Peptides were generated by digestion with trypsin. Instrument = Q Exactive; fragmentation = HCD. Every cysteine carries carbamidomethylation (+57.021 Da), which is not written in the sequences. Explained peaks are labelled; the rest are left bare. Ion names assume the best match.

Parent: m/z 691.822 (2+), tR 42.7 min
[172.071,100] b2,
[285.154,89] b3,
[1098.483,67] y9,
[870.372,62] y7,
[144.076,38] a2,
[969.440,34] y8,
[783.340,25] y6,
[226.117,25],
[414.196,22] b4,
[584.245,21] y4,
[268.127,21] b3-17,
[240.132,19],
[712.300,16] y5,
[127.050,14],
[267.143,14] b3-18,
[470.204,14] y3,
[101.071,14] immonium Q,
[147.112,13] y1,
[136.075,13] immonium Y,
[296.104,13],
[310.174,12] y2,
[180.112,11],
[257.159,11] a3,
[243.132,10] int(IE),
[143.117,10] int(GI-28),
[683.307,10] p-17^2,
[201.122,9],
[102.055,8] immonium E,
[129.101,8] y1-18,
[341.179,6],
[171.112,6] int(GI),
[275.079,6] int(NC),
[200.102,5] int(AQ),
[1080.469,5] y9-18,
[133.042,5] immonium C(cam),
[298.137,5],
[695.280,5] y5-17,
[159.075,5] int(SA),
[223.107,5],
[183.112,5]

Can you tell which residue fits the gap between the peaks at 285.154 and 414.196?
gap=129.042; residue=glutamate (E); residue mass=129.043

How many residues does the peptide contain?
The peptide is 12 residues long.

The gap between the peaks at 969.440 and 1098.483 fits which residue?
That is a gap of 129.043, so it matches glutamate (E) (residue mass 129.043).

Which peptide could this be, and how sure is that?
NGIEVSAQNCYK
How sure: almost certain
Also possible: none

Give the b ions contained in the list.
b2, b3 and b4.

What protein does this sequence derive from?
Triosephosphate isomerase (bma-tpi-1, A0A0J9YA50), residues 56 to 67.